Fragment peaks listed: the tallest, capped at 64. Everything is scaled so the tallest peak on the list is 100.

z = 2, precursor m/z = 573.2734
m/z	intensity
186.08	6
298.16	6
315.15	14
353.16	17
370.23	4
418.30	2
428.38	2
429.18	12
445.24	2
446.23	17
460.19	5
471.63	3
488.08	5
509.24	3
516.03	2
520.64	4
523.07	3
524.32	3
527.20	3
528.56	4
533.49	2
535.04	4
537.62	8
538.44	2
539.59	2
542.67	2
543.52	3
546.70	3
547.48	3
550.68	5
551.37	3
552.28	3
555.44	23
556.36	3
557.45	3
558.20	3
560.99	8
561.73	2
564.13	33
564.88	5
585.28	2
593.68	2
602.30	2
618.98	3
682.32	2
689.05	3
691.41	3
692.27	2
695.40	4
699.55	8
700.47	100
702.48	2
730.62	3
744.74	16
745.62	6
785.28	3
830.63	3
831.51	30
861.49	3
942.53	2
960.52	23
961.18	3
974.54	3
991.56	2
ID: ANEMPDGYLK[Label:13C(6)15N(2)] - 99%
Modified residues: a heavy SILAC label on K10
Mass error: +0.7 ppm
Cleavages seen: 4 of 9
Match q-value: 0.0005
Order not fixed by the main ion series: A1-N2, P5-L9
Peak annotations: 700.47 -> y6 | 564.13 -> parent-H2O^2 | 831.51 -> y7 | 960.52 -> y8 | 446.23 -> b4 | 315.15 -> b3 | 429.18 -> b4-NH3 | 298.16 -> b3-NH3 | 186.08 -> b2 | 974.54 -> b9-NH3 | 585.28 -> y5-H2O | 942.53 -> y8-H2O | 991.56 -> b9 | 682.32 -> y6-H2O | 418.30 -> a4

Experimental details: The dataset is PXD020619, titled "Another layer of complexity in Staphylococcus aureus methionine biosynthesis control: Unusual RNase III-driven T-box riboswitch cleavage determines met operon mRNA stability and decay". Organism: Staphylococcus aureus subsp. aureus str. Newman. Enzyme: trypsin. How were the ions fragmented? By CID. The fragment scans are low resolution (about ±0.5 m/z).